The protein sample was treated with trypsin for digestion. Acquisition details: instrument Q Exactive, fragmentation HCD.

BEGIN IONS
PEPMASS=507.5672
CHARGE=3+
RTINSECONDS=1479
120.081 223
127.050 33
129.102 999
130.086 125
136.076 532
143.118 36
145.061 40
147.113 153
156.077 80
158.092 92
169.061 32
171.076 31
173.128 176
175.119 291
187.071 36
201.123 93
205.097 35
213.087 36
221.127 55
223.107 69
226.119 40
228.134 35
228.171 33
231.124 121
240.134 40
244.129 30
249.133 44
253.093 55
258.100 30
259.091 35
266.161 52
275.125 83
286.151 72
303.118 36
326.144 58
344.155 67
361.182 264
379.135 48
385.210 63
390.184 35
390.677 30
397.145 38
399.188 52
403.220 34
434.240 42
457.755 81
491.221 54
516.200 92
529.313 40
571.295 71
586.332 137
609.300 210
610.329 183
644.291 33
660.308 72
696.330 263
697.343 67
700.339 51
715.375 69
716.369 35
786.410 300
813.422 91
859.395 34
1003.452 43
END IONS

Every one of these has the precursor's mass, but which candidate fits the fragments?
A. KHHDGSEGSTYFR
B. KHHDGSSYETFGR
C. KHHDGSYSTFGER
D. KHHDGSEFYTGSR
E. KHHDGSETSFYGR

C
How many b and y ions does each candidate match? 5 for A, 6 for B, 8 for C, 5 for D and 5 for E.

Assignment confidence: secure, 99%
Labelled peaks: 120.081 immonium F, 136.076 immonium Y, 158.092 y1-NH3, 175.119 y1, 249.133 b2-NH3, 266.161 b2, 286.151 y2-H2O, 344.155 y3-NH3, 361.182 y3, 385.210 b3-H2O, 397.145 int(HDGS), 403.220 b3, 491.221 y4-NH3, 609.300 y5, 644.291 b6-H2O, 696.330 y6, 859.395 y7, 1003.452 y9